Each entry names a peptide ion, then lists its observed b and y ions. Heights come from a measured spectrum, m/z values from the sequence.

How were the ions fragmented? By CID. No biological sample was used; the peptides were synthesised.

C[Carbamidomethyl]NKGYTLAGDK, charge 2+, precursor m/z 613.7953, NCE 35
252.145 / 0.1 y5 2+
262.140 / 0.6 y2
275.081 / 0.7 b2
302.669 / 0.3 y6 2+
312.134 / 0.8 b5 2+
319.161 / 0.7 y3
362.658 / 0.8 b6 2+
384.200 / 0.4 y7 2+
390.198 / 1.9 y4
403.176 / 0.3 b3
419.200 / 0.4 b7 2+
454.718 / 1.3 b8 2+
460.197 / 8.0 b4
483.229 / 5.6 b9 2+
503.282 / 1.4 y5
540.743 / 4.2 b10 2+
604.330 / 100.0 y6
623.261 / 0.6 b5
724.308 / 0.8 b6
767.393 / 1.3 y7
824.415 / 5.9 y8
837.392 / 1.4 b7
908.429 / 1.4 b8
952.510 / 1.0 y9
965.451 / 0.8 b9
1066.553 / 0.1 y10
1080.478 / 6.6 b10

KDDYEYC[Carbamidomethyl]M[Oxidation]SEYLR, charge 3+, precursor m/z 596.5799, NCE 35
175.119 / 3.4 y1
226.137 / 1.3 y3 2+
244.129 / 2.1 b2
288.203 / 10.6 y2
290.658 / 0.5 y4 2+
326.135 / 0.7 b5 2+
334.174 / 6.1 y5 2+
359.156 / 5.3 b3
407.666 / 32.8 b6 2+
407.692 / 32.8 y6 2+
451.266 / 56.9 y3
487.682 / 61.8 b7 2+
487.707 / 61.8 y7 2+
522.219 / 13.5 b4
561.199 / 45.6 b8 2+
569.239 / 92.3 y8 2+
580.309 / 29.1 y4
604.715 / 3.0 b9 2+
651.262 / 52.7 b5
667.341 / 66.6 y5
669.237 / 36.1 b10 2+
715.292 / 2.8 y10 2+
750.768 / 16.3 b11 2+
772.805 / 2.6 y11 2+
807.310 / 22.6 b12 2+
814.325 / 100.0 b6
814.376 / 100.0 y6
830.319 / 4.2 y12 2+
974.356 / 25.8 b7
974.407 / 25.8 y7
1121.391 / 3.7 b8
1137.470 / 0.5 y8
1208.423 / 0.8 b9
1266.513 / 0.2 y9
1337.466 / 0.7 b10
1500.529 / 0.5 b11

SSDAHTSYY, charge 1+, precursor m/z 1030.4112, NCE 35
290.098 / 0.4 b3
345.145 / 1.0 y2
361.135 / 0.9 b4
498.194 / 26.4 b5
533.224 / 1.4 y4
599.242 / 46.3 b6
670.283 / 18.4 y5
686.274 / 30.1 b7
741.320 / 22.7 y6
849.337 / 100.0 b8
856.347 / 5.9 y7
943.379 / 0.7 y8

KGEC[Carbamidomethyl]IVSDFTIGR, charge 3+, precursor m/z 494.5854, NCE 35
158.087 / 0.7 b3 2+
173.116 / 1.5 y3 2+
175.119 / 3.2 y1
186.124 / 0.5 b2
223.640 / 7.7 y4 2+
232.140 / 32.9 y2
238.102 / 0.5 b4 2+
294.644 / 15.0 b5 2+
297.174 / 18.1 y5 2+
315.166 / 1.8 b3
344.178 / 83.8 b6 2+
345.224 / 88.5 y3
354.687 / 7.6 y6 2+
387.694 / 31.8 b7 2+
398.203 / 38.9 y7 2+
445.208 / 29.4 b8 2+
446.272 / 95.4 y4
447.738 / 30.1 y8 2+
475.197 / 15.3 b4
518.742 / 75.6 b9 2+
569.266 / 100.0 b10 2+
584.295 / 1.9 y10 2+
588.281 / 77.7 b5
593.341 / 33.3 y5
625.808 / 31.0 b11 2+
654.319 / 6.7 b12 2+
677.327 / 3.2 y12 2+
687.349 / 58.3 b6
708.367 / 14.4 y6
774.381 / 12.4 b7
795.400 / 52.3 y7
889.408 / 24.6 b8
894.468 / 3.0 y8
1007.552 / 0.1 y9
1036.477 / 5.3 b9
1137.525 / 1.7 b10

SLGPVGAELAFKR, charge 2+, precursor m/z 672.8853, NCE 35
201.123 / 0.6 b2
258.145 / 0.7 b3
303.214 / 2.0 y2
355.198 / 0.4 b4
382.227 / 1.0 y6 2+
446.256 / 4.6 y8 2+
450.282 / 6.2 y3
454.266 / 3.0 b5
495.790 / 1.3 y9 2+
511.287 / 1.5 b6
521.319 / 7.9 y4
544.317 / 32.7 y10 2+
572.827 / 100.0 y11 2+
582.325 / 1.0 b7
585.830 / 0.2 b12 2+
629.369 / 5.3 y12 2+
634.404 / 10.3 y5
711.367 / 1.2 b8
763.446 / 11.0 y6
824.451 / 0.9 b9
834.483 / 9.7 y7
891.505 / 34.4 y8
895.488 / 1.2 b10
990.573 / 3.8 y9
1042.557 / 1.0 b11
1087.626 / 3.2 y10
1144.647 / 6.3 y11
1170.652 / 1.0 b12

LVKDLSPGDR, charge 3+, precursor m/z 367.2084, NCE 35
171.131 / 0.1 b3 2+
174.087 / 0.1 y3 2+
175.119 / 1.8 y1
213.160 / 7.0 b2
222.614 / 86.3 y4 2+
228.644 / 0.3 b4 2+
266.130 / 4.2 y5 2+
285.186 / 0.6 b5 2+
290.146 / 0.9 y2
328.703 / 39.5 b6 2+
341.255 / 0.6 b3
347.167 / 11.5 y3
377.229 / 1.7 b7 2+
380.185 / 0.1 y7 2+
444.220 / 100.0 y4
444.233 / 100.0 y8 2+
456.282 / 0.6 b4
463.253 / 0.6 b9 2+
493.767 / 7.9 y9 2+
531.252 / 0.8 y5
569.366 / 2.7 b5
644.336 / 0.1 y6
656.398 / 29.4 b6
753.451 / 0.1 b7
759.363 / 0.3 y7

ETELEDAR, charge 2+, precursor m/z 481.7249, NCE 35
175.119 / 11.5 y1
231.098 / 2.1 b2
246.156 / 25.5 y2
302.158 / 4.0 y5 2+
360.140 / 5.8 b3
361.183 / 98.3 y3
366.680 / 9.1 y6 2+
417.204 / 6.6 y7 2+
473.224 / 100.0 b4
490.226 / 86.5 y4
602.267 / 6.6 b5
603.310 / 33.4 y5
717.294 / 6.7 b6
732.352 / 9.8 y6
788.331 / 2.5 b7
833.400 / 81.0 y7

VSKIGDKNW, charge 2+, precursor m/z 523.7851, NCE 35
187.108 / 3.6 b2
205.097 / 13.7 y1
243.158 / 2.0 b5 2+
310.145 / 0.4 y5 2+
315.203 / 16.5 b3
319.140 / 16.7 y2
364.719 / 4.7 b7 2+
421.740 / 26.7 b8 2+
428.287 / 49.1 b4
430.735 / 100.0 y7 2+
447.235 / 18.2 y3
474.251 / 54.9 y8 2+
485.308 / 8.5 b5
562.262 / 9.1 y4
600.335 / 23.6 b6
619.283 / 82.1 y5
728.430 / 23.3 b7
732.367 / 68.6 y6
842.473 / 14.0 b8
860.462 / 22.3 y7
947.495 / 6.7 y8

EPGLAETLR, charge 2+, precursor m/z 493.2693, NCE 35
175.119 / 6.8 y1
227.103 / 0.2 b2
284.124 / 0.1 b3
288.203 / 10.2 y2
295.169 / 0.9 y5 2+
380.222 / 20.5 y7 2+
389.251 / 28.0 y3
397.208 / 0.8 b4
428.748 / 0.6 y8 2+
468.245 / 0.7 b5
518.293 / 77.6 y4
589.330 / 100.0 y5
597.288 / 0.2 b6
698.336 / 0.1 b7
702.414 / 0.9 y6
759.436 / 6.3 y7
811.420 / 0.3 b8

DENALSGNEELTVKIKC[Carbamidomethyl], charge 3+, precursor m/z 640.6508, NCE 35
179.048 / 0.2 y1
245.077 / 4.9 b2
307.143 / 0.9 y2
324.199 / 0.8 y5 2+
359.120 / 5.7 b3
374.723 / 1.4 y6 2+
420.228 / 1.0 y3
430.157 / 14.6 b4
431.265 / 4.7 y7 2+
495.786 / 1.8 y8 2+
543.241 / 13.1 b5
548.323 / 5.3 y4
560.308 / 5.5 y9 2+
617.329 / 7.2 y10 2+
630.273 / 8.4 b6
645.840 / 8.6 y11 2+
647.391 / 5.9 y5
689.356 / 100.0 y12 2+
745.898 / 72.9 y13 2+
748.439 / 4.5 y6
750.862 / 2.4 b14 2+
781.416 / 22.2 y14 2+
801.337 / 1.5 b8
807.404 / 4.0 b15 2+
838.438 / 36.5 y15 2+
861.523 / 2.6 y7
871.452 / 6.7 b16 2+
902.959 / 0.7 y16 2+
930.380 / 0.8 b9
990.565 / 2.9 y8
1059.422 / 0.2 b10
1119.608 / 0.4 y9
1172.507 / 0.1 b11
1233.651 / 0.1 y10
1273.554 / 0.2 b12
1290.672 / 0.1 y11
1372.623 / 0.1 b13
1377.704 / 0.1 y12
1500.718 / 0.1 b14